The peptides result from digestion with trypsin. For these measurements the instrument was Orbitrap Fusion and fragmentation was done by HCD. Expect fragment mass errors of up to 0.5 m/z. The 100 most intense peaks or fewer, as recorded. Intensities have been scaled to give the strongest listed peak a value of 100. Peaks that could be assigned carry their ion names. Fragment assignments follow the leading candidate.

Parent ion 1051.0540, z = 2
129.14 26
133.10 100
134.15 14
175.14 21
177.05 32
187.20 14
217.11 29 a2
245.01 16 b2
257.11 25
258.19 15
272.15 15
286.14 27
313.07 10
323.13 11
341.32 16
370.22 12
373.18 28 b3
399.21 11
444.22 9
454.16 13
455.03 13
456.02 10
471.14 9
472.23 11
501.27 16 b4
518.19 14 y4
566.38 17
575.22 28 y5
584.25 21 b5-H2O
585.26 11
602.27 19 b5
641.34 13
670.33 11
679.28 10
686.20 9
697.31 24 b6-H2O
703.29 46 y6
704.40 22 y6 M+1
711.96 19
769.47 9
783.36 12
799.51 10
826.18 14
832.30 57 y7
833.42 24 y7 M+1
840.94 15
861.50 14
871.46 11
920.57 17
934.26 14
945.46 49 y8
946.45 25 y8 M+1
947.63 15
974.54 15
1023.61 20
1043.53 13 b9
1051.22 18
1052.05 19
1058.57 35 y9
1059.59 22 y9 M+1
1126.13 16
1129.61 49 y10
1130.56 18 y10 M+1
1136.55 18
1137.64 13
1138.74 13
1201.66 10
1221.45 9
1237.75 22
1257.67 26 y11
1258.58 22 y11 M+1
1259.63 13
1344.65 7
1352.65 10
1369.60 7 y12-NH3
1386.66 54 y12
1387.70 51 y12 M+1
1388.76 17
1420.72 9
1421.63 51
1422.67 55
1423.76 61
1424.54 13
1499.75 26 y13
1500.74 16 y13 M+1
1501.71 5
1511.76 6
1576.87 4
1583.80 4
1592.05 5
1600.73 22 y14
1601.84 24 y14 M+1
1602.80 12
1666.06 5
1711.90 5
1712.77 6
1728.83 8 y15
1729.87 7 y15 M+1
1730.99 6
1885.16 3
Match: MLQQTIEQALLEQGRITE (confidence 99%)
Formula: C89H153N25O31S | Explained intensity: 43% | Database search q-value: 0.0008 | Observed mass: 2100.093 Da | Peptide ends: one end was not made by the enzyme | Order not shown by the fragments: M1-L2, R15-E18